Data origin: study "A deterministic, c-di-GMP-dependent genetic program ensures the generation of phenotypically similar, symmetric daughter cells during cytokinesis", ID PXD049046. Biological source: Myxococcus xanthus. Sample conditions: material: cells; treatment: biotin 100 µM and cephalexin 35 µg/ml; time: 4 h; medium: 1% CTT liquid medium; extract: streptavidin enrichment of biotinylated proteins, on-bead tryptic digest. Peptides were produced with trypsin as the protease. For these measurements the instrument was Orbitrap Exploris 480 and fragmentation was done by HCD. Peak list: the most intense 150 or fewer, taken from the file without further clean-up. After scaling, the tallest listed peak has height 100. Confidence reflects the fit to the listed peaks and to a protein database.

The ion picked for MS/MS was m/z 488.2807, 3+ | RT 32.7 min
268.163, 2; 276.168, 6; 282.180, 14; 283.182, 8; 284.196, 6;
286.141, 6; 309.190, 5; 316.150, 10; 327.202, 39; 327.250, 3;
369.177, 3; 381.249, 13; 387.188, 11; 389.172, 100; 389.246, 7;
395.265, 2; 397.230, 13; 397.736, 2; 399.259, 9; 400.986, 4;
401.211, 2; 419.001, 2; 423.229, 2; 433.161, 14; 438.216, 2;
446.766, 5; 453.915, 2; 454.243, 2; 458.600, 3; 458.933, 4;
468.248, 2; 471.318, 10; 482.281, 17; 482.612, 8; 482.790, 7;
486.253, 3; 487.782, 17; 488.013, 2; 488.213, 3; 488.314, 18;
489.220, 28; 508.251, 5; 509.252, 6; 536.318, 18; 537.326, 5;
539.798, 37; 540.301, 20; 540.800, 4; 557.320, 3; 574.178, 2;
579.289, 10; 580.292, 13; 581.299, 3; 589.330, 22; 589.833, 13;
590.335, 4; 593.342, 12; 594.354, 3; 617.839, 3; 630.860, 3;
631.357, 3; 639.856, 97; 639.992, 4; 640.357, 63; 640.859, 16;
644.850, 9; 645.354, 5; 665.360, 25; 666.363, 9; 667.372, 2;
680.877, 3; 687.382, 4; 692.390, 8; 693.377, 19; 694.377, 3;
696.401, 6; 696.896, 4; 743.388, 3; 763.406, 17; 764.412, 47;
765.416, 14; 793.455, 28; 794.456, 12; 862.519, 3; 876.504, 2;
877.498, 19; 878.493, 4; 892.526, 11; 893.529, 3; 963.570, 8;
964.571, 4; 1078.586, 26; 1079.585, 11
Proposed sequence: ALTVDAVKEFLTR (99%)
Elemental formula: C66H111N17O20
Theoretical neutral mass: 1461.8191 Da
Explained intensity: 50%
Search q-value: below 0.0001
From protein: Teichoic acid biosynthesis protein (MXAN_1404, Q1DCG2)
Order taken from the database: none
Fragment matches: 639.856 is y11^2+ | 640.357 is y11^2+ iso1 | 539.798 is y9^2+ | 793.455 is y6 | 1078.586 is y9 | 665.360 is y5 | 589.330 is y10^2+ | 540.301 is y9^2+ iso1 | 536.318 is y4 | 482.281 is y8^2+ | 640.859 is y11^2+ iso2 | 397.230 is y6^2+ | 589.833 is y10^2+ iso1 | 794.456 is y6 iso1 | 1079.585 is y9 iso1 | 387.188 is int TVDA | 892.526 is y7 | 316.150 is int TVD | 644.850 is b12^2+ | 666.363 is y5 iso1 | 963.570 is y8 | 389.246 is y3 | 276.168 is y2 | 286.141 is int VDA | 696.401 is y12^2+ | 645.354 is b12^2+ iso1 | 446.766 is y7^2+ | 537.326 is y4 iso1 | 964.571 is y8 iso1 | 687.382 is y12-18^2+ | 590.335 is y10^2+ iso2 | 540.800 is y9^2+ iso2 | 696.896 is y12^2+ iso1 | 893.529 is y7 iso1 | 630.860 is y11-18^2+ | 631.357 is y11-18^2+ iso1 | 667.372 is y5 iso2 | 268.163 is b3-18